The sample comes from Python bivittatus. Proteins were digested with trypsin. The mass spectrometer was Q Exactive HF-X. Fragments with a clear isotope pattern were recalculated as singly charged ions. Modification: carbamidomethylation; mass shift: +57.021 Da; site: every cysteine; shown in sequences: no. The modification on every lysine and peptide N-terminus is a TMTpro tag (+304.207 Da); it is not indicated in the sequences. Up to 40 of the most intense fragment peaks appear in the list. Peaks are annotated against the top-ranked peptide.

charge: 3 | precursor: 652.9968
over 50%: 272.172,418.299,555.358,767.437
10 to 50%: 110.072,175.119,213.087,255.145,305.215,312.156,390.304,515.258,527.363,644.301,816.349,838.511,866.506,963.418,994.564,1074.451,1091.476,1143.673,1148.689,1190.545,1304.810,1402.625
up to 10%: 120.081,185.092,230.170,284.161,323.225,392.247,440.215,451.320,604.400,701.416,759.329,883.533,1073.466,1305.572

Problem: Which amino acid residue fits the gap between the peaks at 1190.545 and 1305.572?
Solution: Spacing 115.027 -> aspartate (D), residue mass 115.027.

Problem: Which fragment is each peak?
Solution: b4 = 767.437, b2 = 555.358, b1 = 418.299, y2 = 272.172, internal PD = 213.087, y8 = 963.418, imm. H = 110.072, y7 = 816.349, y5 = 644.301, a5 = 838.511, a2 = 527.363, a1 = 390.304, b5 = 866.506, y2-17 = 255.145, y9-17 = 1074.451, y9 = 1091.476, whole tag = 305.215, internal PDV = 312.156, b6 = 994.564, y1 = 175.119, y10 = 1190.545, y4 = 515.258, y12 = 1402.625, internal PD-28 = 185.092, imm. F = 120.081, y11 = 1305.572, y6 = 759.329, internal PDVQ = 440.215, y9-18 = 1073.466

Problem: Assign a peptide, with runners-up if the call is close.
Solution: IHPDVQFGDENEPR, 0.99

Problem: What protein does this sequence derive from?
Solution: serine--tRNA ligase (SARS2, A0A9F2R4F0), residues 98 to 111.

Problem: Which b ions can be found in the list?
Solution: b1, b2, b4, b5 and b6.